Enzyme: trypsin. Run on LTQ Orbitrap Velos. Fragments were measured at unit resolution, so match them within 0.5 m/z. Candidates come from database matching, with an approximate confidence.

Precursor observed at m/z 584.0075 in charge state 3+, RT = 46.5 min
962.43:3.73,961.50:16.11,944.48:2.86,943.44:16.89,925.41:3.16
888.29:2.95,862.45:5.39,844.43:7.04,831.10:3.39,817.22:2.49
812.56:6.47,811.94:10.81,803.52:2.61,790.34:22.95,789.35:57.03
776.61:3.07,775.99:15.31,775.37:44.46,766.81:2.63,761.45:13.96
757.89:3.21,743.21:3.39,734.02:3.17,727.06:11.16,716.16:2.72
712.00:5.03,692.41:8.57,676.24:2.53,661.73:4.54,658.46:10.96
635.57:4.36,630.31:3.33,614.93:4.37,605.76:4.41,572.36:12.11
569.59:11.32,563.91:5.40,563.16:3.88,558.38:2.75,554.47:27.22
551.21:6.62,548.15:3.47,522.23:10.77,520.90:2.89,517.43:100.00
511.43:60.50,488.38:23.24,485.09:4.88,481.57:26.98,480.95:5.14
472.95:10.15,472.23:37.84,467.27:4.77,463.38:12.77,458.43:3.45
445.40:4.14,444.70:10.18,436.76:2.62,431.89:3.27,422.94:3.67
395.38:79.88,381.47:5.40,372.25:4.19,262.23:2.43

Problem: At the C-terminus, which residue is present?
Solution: That is arginine (R).

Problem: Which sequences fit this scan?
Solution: VTPHGLEKVPGIFISR (almost certain, 99%)

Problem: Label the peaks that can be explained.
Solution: y14 3+ (517.43) | y7 2+ (395.38) | y7 (789.35) | y14 2+ (775.37) | b9-H2O 2+ (472.23) | b9 2+ (481.57) | y7 isotope (790.34) | b9-H2O (943.44) | b9 (961.50) | y13 2+ (727.06) | y12 2+ (658.46) | y4 (522.23) | y8 2+ (444.70) | y6 (692.41) | b8 (862.45) | b12 2+ (614.93) | b9 isotope (962.43) | b8 2+ (431.89) | b11 2+ (558.38)

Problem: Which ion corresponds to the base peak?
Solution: The ion at m/z 517.43 is y14 3+, corresponding to the last 14 residues (PHGLEKVPGIFISR), charge 3+.